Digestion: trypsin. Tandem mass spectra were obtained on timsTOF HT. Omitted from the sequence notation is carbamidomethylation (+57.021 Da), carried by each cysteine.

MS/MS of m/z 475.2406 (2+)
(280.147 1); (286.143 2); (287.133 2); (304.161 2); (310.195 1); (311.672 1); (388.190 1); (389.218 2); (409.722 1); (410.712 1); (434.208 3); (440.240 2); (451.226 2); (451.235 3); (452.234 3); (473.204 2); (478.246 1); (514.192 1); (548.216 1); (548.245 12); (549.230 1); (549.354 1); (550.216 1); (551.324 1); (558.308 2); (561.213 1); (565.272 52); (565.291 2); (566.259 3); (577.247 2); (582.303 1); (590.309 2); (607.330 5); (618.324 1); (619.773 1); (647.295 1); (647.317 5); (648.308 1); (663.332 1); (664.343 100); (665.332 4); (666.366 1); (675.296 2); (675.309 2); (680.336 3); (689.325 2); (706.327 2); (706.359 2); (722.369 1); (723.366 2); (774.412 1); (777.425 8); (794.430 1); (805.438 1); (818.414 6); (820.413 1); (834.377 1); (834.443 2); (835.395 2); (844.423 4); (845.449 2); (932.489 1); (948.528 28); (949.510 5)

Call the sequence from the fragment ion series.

The precursor at m/z 475.2406, charge 2+, has a neutral mass of 948.467 Da.

y fragments, read from the C-terminus, starting with one water and one proton (19.018):
y2 304.161: +285.143 = a gap consistent with E + R, or V + W
y3 451.226: +147.065 = F
y4 565.272: +114.046 = N
y5 664.343: +99.071 = V
y6 777.425: +113.082 = L/I
y7 834.443: +57.018 = G
MH+ minus the last y ion: 115.03 = D

The steps fix DGLVNF[285.143 Da], where a mass stands for residues that they leave open. I and L are not distinguished.

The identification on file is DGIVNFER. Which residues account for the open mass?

285.143 Da is ER, whose residues add up to 285.144.
Peptide mass: 948.466 Da (calculated).

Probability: 99%
Fragment assignments:
mz,ion
286.14,b3
287.13,y2-NH3
304.16,y2
389.22,y6++
434.21,y3-NH3
451.23,y3
548.25,y4-NH3
565.27,y4
647.32,y5-NH3
664.34,y5
777.43,y6
834.44,y7